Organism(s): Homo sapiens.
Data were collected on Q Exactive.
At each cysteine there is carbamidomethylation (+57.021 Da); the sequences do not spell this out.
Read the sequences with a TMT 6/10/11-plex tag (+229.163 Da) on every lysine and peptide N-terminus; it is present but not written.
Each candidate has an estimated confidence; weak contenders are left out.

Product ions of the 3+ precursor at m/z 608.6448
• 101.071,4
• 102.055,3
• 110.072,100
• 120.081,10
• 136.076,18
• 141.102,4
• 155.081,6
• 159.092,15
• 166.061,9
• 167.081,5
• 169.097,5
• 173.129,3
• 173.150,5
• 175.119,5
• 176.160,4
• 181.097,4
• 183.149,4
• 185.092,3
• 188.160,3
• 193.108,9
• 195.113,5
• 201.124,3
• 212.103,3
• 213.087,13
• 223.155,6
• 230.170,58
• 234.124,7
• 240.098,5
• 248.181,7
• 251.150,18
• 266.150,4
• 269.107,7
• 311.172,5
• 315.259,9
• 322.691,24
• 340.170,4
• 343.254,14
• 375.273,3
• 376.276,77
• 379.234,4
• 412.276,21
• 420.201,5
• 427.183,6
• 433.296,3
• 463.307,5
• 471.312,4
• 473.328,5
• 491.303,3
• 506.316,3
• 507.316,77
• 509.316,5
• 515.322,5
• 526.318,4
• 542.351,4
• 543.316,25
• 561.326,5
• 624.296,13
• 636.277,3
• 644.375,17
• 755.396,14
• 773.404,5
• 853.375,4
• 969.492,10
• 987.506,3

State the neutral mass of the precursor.
1822.913 Da, where the mass equals 3 times (m/z − 1.00728).

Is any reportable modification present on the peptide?
Yes. To be listed: phosphorylation on S2.

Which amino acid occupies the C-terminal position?
Lysine, symbol K.

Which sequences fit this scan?
  IS[Phospho]MPDVDLHMK, 99%

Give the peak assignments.
110.072: imm H, 185.092: int PD-28, 213.087: int PD, 223.155: int LH-28, 230.170: whole tag, 251.150: int LH, 269.107: int HM, 315.259: a1, 322.691: y3(2+), 343.254: b1, 376.276: y1, 379.234: y4(2+), 412.276: b2-98, 427.183: int PDVD, 507.316: y2, 543.316: b3-98, 644.375: y3, 755.396: b5-98, 853.375: b5, 969.492: b7-98

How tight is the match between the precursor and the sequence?
Calc. m/z 608.6449, error -0.1 ppm.

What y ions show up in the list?
y1, y2, y3 and y4.